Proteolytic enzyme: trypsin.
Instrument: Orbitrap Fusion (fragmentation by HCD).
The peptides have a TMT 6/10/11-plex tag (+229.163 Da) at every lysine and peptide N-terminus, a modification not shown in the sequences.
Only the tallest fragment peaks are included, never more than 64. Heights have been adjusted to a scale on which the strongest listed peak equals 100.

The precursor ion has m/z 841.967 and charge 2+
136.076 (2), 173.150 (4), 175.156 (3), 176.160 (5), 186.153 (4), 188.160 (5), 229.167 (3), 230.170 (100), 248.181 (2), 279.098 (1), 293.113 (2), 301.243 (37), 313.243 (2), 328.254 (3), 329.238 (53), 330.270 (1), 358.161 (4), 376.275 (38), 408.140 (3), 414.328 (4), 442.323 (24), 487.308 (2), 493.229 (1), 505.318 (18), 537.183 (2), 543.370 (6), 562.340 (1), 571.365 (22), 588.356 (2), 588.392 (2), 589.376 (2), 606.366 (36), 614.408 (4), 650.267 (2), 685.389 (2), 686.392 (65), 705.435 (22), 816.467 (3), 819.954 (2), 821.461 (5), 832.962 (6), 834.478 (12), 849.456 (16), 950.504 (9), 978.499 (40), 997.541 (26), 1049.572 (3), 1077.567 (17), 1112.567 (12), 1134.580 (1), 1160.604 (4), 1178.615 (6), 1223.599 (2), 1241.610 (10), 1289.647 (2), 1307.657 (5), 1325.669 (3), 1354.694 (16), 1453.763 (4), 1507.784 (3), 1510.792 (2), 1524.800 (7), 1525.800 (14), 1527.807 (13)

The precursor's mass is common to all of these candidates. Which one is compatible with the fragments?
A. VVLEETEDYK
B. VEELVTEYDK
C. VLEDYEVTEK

C, that is, VLEDYEVTEK. Matched b and y ions per candidate: 4 for A, 4 for B and 18 for C.

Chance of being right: 0.99
Annotated peaks: {"230.170": "cleaved tag", "686.392": "b4", "329.238": "b1", "978.499": "b6", "376.275": "y1", "301.243": "a1", "606.366": "y3", "997.541": "y6", "442.323": "b2", "705.435": "y4", "571.365": "b3", "505.318": "y2", "1077.567": "b7", "849.456": "b5", "1354.694": "y9", "834.478": "y5", "1112.567": "y7", "1241.610": "y8", "950.504": "a6", "1178.615": "b8", "832.962": "parent-H2O++", "543.370": "a3", "821.461": "a5", "1307.657": "b9", "414.328": "a2", "358.161": "int. LED", "1160.604": "b8-H2O", "408.140": "int. EDY", "1049.572": "a7", "816.467": "y5-H2O", "293.113": "int. YE", "1223.599": "y8-H2O", "1289.647": "b9-H2O", "487.308": "y2-H2O", "537.183": "int. EDYE", "136.076": "imm Y", "588.356": "y3-H2O", "279.098": "int. DY", "493.229": "int. YEVT"}